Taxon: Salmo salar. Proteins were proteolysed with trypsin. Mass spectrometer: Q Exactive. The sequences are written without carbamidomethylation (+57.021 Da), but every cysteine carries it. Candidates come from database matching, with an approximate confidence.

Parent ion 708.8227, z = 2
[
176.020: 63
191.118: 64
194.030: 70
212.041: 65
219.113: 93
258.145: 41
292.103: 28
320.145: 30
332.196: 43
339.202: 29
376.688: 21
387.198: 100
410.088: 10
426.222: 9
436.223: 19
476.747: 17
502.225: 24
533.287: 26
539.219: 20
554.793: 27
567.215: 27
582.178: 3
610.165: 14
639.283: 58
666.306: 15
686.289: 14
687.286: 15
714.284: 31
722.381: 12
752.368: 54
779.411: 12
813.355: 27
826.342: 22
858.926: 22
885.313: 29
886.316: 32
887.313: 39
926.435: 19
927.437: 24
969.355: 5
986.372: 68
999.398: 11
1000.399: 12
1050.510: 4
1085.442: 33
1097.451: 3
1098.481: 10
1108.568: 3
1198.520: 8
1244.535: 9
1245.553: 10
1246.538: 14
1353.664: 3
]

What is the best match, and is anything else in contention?
AFLVCCTEMASK
Match confidence: very strong, 99%

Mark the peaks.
[(191.12, "a2"), (219.11, "b2"), (332.20, "b3"), (436.22, "y4"), (666.31, "y6"), (826.34, "y7"), (969.36, "y8-NH3"), (986.37, "y8"), (1085.44, "y9"), (1198.52, "y10")]

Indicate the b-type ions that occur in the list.
b2 and b3.

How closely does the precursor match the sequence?
Expected m/z 708.8196; deviation +4.3 ppm.

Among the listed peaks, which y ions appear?
y4, y6, y7, y8, y9 and y10.

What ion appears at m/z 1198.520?
m/z 1198.520 is labelled y10, which refers to the last 10 residues (LVCCTEMASK), charge 1+.